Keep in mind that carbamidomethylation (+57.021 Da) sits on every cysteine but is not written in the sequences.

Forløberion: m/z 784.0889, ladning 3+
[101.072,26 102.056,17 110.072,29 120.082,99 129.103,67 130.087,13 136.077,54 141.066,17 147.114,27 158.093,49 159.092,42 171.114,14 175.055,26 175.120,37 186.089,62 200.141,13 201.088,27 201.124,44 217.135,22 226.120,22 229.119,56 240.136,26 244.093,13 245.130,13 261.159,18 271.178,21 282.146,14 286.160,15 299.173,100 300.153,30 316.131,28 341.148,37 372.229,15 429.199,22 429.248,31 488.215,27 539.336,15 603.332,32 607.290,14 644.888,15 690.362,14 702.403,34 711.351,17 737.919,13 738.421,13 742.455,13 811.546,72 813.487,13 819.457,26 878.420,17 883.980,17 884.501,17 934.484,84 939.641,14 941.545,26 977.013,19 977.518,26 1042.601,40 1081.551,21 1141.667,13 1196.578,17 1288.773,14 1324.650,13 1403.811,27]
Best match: NALVWEYAN(deam)GEYKPTLVLLR, 99%
Modified residues: deamidation on N9; Precursor error: +3.4 ppm; Matched intensity: 38%; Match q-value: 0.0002; Taxon: Candida albicans; Precursor neutral mass: 2349.245 Da
Fragment annotation: Imm-E 102.056, Imm-Y 136.077, a2 158.093, Imm-W 159.092, y1 175.120, b2 186.089, int(AN(deam)G) 244.093, a3 271.178, b3-NH3 282.146, b3 299.173, y11++ 644.888, y12++ 702.403, y13++ 737.919, y13++ M+1 738.421, y7 811.546, y14++ 819.457, y15++ 883.980, y8 939.641, y16++ 977.013, y16++ M+1 977.518, y11 1288.773, y12 1403.811

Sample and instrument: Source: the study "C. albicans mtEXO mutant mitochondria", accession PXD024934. This one is from Candida albicans. Sample details: material: isolated mitochondria; extract: FASP trypsin digest. Enzyme used for proteolysis: trypsin. Instrument used: LTQ Orbitrap Elite. Fragmentation used: HCD.